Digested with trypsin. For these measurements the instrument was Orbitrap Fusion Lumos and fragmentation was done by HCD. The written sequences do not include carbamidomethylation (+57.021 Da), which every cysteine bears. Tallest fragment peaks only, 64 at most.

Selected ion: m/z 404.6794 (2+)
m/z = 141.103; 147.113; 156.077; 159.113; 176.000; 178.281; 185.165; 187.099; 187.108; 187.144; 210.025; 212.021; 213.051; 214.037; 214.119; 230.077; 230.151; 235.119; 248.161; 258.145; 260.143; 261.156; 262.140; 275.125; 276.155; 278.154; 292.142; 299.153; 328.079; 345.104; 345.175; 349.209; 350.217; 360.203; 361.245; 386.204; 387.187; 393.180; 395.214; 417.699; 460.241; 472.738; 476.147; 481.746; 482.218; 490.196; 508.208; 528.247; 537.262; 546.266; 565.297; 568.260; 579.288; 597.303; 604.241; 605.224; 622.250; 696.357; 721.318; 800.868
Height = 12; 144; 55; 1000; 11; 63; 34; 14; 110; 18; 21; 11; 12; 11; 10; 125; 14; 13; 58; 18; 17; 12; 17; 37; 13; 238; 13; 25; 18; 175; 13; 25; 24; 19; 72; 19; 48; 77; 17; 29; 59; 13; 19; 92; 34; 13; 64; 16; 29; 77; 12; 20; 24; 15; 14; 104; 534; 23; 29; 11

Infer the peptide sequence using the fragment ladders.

The neutral mass calculated from the precursor m/z 404.6794 and charge 2+ is 807.344 Da.

y series from the C-terminal end, starting value H2O + H+ (19.018):
y1 147.113: +128.095 = K
y2 278.154: +131.041 = M
y3 393.180: +115.026 = D
y4 508.208: +115.028 = D
y5 622.250: +114.042 = N
y6 721.318: +99.068 = V
From the last y ion up to MH+: 87.03 = S

Spectrum assigned to SVNDDMK (calc. 807.343 Da).

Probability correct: 0.99
Assigned peaks:
  147.113 y1
  159.113 a2
  187.108 b2
  214.119 int. VN
  230.077 int. ND
  260.143 y2-H2O
  278.154 y2
  345.104 int. NDD
  393.180 y3
  476.147 int. NDDM
  490.196 y4-H2O
  508.208 y4
  604.241 y5-H2O
  605.224 y5-NH3
  622.250 y5
  721.318 y6